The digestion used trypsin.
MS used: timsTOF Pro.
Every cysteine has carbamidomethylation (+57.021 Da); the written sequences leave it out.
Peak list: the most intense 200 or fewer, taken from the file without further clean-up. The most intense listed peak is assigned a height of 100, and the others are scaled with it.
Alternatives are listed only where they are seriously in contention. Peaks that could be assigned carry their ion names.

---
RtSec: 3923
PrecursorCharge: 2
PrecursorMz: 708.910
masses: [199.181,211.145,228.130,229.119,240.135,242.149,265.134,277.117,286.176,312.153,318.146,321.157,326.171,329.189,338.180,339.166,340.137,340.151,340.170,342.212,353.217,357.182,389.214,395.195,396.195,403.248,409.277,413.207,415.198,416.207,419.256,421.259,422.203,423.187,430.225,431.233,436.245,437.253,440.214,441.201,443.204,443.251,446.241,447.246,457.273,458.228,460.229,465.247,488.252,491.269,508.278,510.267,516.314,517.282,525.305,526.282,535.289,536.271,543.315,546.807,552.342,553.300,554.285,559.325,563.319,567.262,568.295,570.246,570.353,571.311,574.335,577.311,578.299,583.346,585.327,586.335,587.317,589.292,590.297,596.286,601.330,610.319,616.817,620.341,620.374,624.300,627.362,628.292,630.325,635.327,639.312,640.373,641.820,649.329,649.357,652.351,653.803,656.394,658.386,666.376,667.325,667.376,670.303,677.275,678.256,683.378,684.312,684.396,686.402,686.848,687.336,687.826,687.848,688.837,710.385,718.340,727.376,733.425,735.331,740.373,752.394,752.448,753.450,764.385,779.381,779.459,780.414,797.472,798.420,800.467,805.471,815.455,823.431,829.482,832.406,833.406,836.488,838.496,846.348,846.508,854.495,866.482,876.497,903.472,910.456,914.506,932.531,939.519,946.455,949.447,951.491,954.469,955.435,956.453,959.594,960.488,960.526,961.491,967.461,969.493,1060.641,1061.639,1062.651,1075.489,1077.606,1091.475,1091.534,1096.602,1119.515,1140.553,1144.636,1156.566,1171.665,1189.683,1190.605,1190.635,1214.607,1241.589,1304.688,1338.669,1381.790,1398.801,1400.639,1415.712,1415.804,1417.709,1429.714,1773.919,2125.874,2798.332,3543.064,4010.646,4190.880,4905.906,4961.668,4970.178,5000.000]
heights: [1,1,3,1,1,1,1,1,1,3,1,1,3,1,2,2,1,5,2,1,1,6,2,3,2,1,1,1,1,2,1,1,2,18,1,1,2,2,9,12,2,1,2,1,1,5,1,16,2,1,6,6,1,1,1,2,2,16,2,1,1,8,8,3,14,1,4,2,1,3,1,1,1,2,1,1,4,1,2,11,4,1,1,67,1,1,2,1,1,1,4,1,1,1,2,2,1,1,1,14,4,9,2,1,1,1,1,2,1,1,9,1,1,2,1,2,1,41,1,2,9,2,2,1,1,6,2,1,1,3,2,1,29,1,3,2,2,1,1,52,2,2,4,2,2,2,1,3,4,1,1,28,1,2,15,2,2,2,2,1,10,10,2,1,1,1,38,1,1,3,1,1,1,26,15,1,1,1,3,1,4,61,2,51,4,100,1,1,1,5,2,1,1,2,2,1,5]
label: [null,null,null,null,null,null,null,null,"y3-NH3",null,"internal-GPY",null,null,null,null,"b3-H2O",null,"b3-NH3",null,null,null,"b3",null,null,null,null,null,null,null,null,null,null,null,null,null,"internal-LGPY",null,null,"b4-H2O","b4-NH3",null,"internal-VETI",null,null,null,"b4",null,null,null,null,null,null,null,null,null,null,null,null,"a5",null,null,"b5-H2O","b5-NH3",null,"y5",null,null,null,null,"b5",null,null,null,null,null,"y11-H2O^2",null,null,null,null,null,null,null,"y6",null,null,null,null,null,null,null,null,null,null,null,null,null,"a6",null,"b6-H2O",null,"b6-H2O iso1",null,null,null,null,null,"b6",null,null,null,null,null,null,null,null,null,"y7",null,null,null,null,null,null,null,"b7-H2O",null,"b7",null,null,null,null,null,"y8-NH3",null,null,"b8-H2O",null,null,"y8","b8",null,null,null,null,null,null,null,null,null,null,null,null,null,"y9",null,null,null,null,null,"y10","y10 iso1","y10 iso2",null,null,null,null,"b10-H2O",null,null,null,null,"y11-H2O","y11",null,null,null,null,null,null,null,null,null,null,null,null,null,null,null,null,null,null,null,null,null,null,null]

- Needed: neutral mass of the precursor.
  Taking the proton mass 1.00728 off the m/z and then multiplying by 2 gives 1415.805 Da.

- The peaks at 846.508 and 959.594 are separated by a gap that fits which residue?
  For a gap of 113.086, the match is leucine or isoleucine (L/I), with residue mass 113.084.

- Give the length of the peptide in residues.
  The peptide has 13 residues.

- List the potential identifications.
  QVETILLGPYGVK [confident]

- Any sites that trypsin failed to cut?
  The peptide contains none.